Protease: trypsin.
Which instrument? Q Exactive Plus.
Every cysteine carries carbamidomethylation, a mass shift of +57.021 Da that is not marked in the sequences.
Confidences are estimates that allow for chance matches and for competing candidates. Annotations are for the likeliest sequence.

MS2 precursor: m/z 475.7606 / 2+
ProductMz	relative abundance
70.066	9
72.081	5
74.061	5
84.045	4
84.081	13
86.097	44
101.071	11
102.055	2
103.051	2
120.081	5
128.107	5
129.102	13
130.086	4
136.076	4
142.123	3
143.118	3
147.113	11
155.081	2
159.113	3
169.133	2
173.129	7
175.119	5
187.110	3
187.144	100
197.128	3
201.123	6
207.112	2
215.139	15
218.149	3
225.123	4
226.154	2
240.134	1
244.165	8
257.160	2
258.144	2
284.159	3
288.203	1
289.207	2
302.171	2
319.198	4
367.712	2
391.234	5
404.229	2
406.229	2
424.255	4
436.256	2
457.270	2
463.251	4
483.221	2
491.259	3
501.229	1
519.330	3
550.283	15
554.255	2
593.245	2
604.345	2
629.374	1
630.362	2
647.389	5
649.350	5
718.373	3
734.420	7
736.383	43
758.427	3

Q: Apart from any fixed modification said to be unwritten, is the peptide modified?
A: None.

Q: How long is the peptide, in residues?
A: The peptide has 10 residues.

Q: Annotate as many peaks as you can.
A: a2 187.14, imm(L/I) 86.10, y8 736.38, y6 550.28, b2 215.14, y1-H2O 129.10, imm(K-NH3) 84.08, y1 147.11, y2-NH3 201.12, y7 649.35, imm(V) 72.08, a1 74.06, y1-NH3 130.09, y5 463.25, y3 319.20, y2 218.15, b2-H2O 197.13, b3-H2O 284.16, y8-H2O 718.37, b3 302.17, y4 406.23

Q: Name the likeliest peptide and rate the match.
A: TISVSGSTAK
Match probability: 0.99
Other contenders: nothing close

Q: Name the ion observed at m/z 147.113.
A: At m/z 147.113: y1, corresponding to the last residue (K), charge 1+.